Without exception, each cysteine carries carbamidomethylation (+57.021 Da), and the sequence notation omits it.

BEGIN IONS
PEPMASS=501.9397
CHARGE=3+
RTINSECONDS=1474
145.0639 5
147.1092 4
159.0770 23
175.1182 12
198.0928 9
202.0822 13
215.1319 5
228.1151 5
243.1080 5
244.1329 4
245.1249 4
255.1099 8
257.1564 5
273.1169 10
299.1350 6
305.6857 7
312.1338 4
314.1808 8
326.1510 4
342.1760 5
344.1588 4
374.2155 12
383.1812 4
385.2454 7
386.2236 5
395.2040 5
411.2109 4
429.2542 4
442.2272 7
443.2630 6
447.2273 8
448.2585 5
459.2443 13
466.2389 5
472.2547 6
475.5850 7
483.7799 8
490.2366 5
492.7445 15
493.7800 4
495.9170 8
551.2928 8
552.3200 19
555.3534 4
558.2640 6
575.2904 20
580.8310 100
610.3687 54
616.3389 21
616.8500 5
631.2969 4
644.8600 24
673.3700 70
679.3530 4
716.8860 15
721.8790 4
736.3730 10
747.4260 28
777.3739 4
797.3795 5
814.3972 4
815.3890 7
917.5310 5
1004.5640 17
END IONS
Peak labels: 175.1182 [y1]; 257.1564 [y4(2+)]; 610.3687 [y5]; 305.6857 [y5(2+)]; 747.4260 [y6]; 374.2155 [y6(2+)]; 917.5310 [y8]; 1004.5640 [y9]; 552.3200 [y10(2+)]; 580.8310 [y11(2+)]; 616.3389 [y12(2+)]; 644.8600 [y13(2+)]; 673.3700 [y14(2+)]; 716.8860 [y15(2+)]; 159.0770 [b2]; 273.1169 [b4]; 344.1588 [b5]; 493.7800 [y9-H2O(2+)]; 255.1099 [b4-H2O]; 326.1510 [b5-H2O]; 245.1249 [a4]; 202.0822 [int(SGG)]; 243.1080 [int(GGAG)]; 395.2040 [int(SGIH)]
Call: ASGGAGVSGIHPQPLR (confident)
Modifications: none
Cleavages seen: 12 of 15
From protein: RNA recognition motif-containing protein (TGME49_320100, A0A125YP27)
Residues: 1037-1052
Taxon: Toxoplasma gondii
Observed mass: 1502.797 Da
Stretches of unproven order: G9-I10, Q13-L15

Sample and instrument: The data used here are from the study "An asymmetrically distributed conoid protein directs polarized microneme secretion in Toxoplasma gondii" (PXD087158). This one is from Toxoplasma gondii ME49. Sample details: extract: streptavidin enrichment of biotinylated proteins, in-gel tryptic digest. Digestion of the proteins employed trypsin.